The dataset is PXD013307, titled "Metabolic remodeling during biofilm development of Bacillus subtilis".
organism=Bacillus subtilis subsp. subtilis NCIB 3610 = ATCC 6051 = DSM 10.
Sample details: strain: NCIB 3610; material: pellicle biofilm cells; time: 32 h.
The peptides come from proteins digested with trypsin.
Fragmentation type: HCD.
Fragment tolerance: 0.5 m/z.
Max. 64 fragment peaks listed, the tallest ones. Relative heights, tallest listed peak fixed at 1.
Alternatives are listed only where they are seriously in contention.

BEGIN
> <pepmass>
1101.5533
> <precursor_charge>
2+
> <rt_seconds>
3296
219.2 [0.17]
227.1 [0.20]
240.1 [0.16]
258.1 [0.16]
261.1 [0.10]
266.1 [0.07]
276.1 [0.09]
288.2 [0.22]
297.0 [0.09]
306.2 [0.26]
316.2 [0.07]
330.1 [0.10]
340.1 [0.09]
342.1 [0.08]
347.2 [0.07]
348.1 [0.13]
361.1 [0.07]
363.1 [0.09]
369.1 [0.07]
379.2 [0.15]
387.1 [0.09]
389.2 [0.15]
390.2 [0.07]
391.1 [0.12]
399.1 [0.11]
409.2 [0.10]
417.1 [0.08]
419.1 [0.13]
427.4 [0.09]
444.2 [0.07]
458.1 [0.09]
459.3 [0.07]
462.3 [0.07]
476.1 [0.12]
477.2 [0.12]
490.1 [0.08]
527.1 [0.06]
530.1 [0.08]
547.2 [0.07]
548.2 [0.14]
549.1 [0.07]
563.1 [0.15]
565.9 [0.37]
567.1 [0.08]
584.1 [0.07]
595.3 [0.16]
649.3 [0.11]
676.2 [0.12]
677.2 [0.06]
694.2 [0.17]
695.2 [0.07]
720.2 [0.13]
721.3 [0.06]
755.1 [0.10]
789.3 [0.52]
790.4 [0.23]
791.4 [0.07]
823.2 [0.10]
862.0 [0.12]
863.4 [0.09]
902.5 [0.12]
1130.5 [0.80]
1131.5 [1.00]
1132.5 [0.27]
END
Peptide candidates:
  FASMEQPAPIPMLPESLSTR (secure)
Molecular formula: C97H156N24O30S2
Theoretical neutral mass: 2201.0861 Da
Precursor mass error: +2.7 ppm
Share of listed intensity explained: 45%
Source protein: ESX secretion system protein YukB (yukB, C0SPA7)
Position in protein: 1233-1252
Organism: Bacillus subtilis
Order not shown by the fragments: F1-A2, M4-Q6, P7-I10, P11-M12, P14-E15, T19-R20
Annotated peaks: 219.2 (b(2)+); 258.1 (y(2)-H2O+); 276.1 (y(2)+); 288.2 (b(3)-H2O+); 306.2 (b(3)+); 363.1 (y(3)+); 409.2 (a(4)+); 419.1 (b(4)-H2O+); 476.1 (y(4)+); 548.2 (b(5)-H2O+); 549.1 (b(5)-H2O+ isotope); 563.1 (y(5)+); 565.9 (y(10)++); 676.2 (b(6)-H2O+); 694.2 (b(6)+); 695.2 (b(6)+ isotope); 755.1 (y(14)++); 789.3 (y(7)+); 790.4 (y(7)+ isotope); 902.5 (y(8)+); 1130.5 (y(10)+)